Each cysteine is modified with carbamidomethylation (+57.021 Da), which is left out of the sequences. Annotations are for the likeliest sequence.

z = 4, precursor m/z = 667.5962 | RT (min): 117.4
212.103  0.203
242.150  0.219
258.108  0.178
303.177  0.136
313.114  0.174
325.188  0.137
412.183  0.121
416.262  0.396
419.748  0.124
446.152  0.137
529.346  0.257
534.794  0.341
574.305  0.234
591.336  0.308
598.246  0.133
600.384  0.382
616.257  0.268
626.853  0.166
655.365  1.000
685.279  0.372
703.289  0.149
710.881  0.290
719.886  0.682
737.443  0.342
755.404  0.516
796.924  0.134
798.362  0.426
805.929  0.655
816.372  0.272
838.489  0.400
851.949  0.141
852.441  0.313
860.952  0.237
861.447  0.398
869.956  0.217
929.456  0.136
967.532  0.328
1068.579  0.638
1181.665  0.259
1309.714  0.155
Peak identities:
* 303.18 = y2+
* 416.26 = y3+
* 529.35 = y4+
* 600.38 = y5+
* 737.44 = y6+
* 838.49 = y7+
* 419.75 = y7++
* 967.53 = y8+
* 1068.58 = y9+
* 534.79 = y9++
* 1181.67 = y10+
* 591.34 = y10++
* 626.85 = y11++
* 1309.71 = y12+
* 655.37 = y12++
* 719.89 = y13++
* 755.40 = y14++
* 805.93 = y15++
* 869.96 = y16++
* 446.15 = b4+
* 616.26 = b6+
* 703.29 = b7+
* 816.37 = b8+
* 929.46 = b9+
* 710.88 = y13-H2O++
* 796.92 = y15-H2O++
* 860.95 = y16-H2O++
* 861.45 = y16-NH3++
* 313.11 = b3-H2O+
* 598.25 = b6-H2O+
* 685.28 = b7-H2O+
* 798.36 = b8-H2O+
* 242.15 = int IQ
* 258.11 = int AEG
Hits:
1) N[Deamidated]SQDGISLIQTAEGALTETHAILQR - near certain, 98%
Mods: deamidation on N1; Theoretical neutral mass: 2666.3511 Da; Error: +1.7 ppm; Bonds covered: 19 of 24; Protein: Flagellin (hag, P02968); Protein positions: 65-89; Taxon: Bacillus subtilis; Precursor neutral mass: 2666.356 Da

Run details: The study covers Escherichia coli and Bacillus subtilis subsp. subtilis 6051-HGW. The proteins were cleaved with trypsin. Fragmentation was carried out by HCD, with Q Exactive Plus as the instrument.